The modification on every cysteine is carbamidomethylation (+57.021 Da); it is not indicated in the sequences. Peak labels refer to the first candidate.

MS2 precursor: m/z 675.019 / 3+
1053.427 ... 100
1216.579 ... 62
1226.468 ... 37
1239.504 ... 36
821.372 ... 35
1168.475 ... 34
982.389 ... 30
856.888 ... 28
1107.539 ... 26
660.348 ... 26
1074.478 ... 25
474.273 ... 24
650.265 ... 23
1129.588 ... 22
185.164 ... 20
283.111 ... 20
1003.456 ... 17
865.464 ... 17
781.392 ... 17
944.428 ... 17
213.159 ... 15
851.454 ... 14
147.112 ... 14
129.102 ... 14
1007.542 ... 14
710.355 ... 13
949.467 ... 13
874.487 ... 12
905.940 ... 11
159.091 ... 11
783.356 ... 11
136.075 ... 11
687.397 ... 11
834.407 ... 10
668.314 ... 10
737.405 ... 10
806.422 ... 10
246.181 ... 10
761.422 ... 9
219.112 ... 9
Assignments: 147.112 (y1), 737.405 (y6), 865.464 (y7), 1129.588 (y9), 905.940 (y16++), 213.159 (b2), 129.102 (y1-H2O), 185.164 (a2), 136.075 (imm. Y)
Rank 1: IVAIGDTHSTYQSYLNLK 90%
PTMs: none
Formula: C91H143N23O29
Calculated monoisotopic mass: 2022.0422 Da
Protein: Calcineurin-like phosphoesterase domain-containing protein (PPAR00522_LOCUS10977, A0A7S0YK49)
Residues whose order the peaks leave open: I1-V2, A3-S9, T10-Y11, S13-L17

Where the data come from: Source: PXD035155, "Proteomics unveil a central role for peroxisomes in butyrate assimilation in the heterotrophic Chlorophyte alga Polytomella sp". The sample derives from Polytomella sp. SAG 198.80. Recorded for this sample: strain: SAG 198.80; material: cells; medium: HBP medium with butyrate (1 gC/L); time: exponential growth phase. The digest was prepared with trypsin. The measurements were made on Q Exactive HF.